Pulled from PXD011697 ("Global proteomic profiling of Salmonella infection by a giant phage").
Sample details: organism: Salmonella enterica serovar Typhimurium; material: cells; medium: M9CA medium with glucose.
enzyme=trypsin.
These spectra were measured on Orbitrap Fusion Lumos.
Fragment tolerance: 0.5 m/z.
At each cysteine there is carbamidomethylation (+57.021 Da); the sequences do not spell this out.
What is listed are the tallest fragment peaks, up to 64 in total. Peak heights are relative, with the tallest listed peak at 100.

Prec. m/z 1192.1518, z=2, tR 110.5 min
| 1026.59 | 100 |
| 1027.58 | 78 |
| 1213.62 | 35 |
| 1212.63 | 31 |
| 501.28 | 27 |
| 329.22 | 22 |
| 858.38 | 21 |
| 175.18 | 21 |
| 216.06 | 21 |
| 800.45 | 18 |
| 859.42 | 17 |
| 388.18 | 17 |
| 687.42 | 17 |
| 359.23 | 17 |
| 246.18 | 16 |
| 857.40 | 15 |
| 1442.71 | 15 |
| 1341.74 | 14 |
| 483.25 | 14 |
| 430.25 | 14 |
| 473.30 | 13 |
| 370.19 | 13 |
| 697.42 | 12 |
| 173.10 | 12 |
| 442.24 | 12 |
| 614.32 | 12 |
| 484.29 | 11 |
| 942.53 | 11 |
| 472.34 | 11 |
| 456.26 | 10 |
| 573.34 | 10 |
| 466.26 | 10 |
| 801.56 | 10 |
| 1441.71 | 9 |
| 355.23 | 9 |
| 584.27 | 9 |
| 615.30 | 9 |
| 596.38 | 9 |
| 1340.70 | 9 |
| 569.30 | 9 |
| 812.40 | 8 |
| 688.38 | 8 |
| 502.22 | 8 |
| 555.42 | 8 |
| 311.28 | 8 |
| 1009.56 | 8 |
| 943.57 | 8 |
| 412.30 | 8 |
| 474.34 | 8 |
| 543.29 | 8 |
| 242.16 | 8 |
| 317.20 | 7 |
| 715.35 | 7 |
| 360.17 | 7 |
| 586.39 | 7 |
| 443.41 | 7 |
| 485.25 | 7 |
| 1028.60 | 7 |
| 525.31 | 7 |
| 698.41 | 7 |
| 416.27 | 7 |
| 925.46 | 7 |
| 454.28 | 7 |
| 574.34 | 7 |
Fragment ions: 175.18: y1+ +R, 246.18: y2+ +A, 359.23: y3+ +L, 472.34: y4+ +L, 573.34: y5+ +T, 687.42: y6+ +N, 800.45: y7+ +L, 1026.59: y9+ +PE, 1212.63: y10+ +W, 1340.70: y11+ +Q, 1441.71: y12+ +T, 173.10: b2+ +AT, 388.18: b4+ +SQ, 501.28: b5+ +L, 614.32: b6+ +L, 715.35: b7+ +T, 942.53: b9+ +NL, 454.28: y4-H2O+, 555.42: y5-H2O+, 1009.56: y9-NH3+, 242.16: b3-H2O+, 370.19: b4-H2O+, 483.25: b5-H2O+, 596.38: b6-H2O+, 697.42: b7-H2O+, 812.40: b8-NH3+, 925.46: b9-NH3+, 473.30: a5+, 586.39: a6+, 502.22: b5+ M+1, 688.38: y6+ M+1, 801.56: y7+ M+1, 943.57: b9+ M+1, 1027.58: y9+ M+1
Call: ATSQLLTNLTQWPELNTLLAR - 99%
Mods: none | Precursor error: -0.7 ppm | Bond coverage: 16 of 20 | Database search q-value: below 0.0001 | Neutral mass: 2382.289 Da